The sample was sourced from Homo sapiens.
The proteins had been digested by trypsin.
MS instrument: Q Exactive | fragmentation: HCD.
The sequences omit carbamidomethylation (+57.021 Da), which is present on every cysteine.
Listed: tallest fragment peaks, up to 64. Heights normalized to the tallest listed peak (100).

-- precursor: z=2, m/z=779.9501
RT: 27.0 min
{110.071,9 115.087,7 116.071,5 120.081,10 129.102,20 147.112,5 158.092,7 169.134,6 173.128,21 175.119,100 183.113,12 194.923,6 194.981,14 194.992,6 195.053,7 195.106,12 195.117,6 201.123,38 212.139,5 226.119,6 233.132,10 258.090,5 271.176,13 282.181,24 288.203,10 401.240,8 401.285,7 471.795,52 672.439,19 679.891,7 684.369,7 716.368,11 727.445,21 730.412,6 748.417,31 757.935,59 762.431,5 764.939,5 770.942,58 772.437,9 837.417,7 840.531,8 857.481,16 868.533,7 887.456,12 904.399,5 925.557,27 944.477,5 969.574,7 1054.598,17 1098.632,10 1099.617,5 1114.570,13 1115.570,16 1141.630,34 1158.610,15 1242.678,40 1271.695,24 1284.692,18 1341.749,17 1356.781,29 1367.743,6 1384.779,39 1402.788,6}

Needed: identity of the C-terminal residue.
Arginine [R].

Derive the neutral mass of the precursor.
The m/z less the proton mass (1.00728), all multiplied by 2, is 1557.886 Da.

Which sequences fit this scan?
1. VTVTSEGGRGTLIIR (confidence 0.99)

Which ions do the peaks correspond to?
y1-NH3 at 158.09 | a2 at 173.13 | y1 at 175.12 | b2-H2O at 183.11 | b2 at 201.12 | y2-NH3 at 271.18 | b3-H2O at 282.18 | y2 at 288.20 | b4 at 401.24 | y3 at 401.29 | y9++ at 471.80 | y6 at 672.44 | y13++ at 679.89 | y14++ at 730.41 | prec-H2O++ at 770.94 | y8-NH3 at 868.53 | b9 at 887.46 | y9-NH3 at 925.56 | b10 at 944.48 | y10-NH3 at 1054.60 | y11-NH3 at 1141.63 | b12 at 1158.61 | y12-NH3 at 1242.68 | b13 at 1271.70 | y13-NH3 at 1341.75 | a14 at 1356.78 | b14-NH3 at 1367.74 | b14 at 1384.78

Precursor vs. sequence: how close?
The theoretical m/z is 779.9492, which gives an error of +1.1 ppm.

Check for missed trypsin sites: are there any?
The peptide has 1, after R9.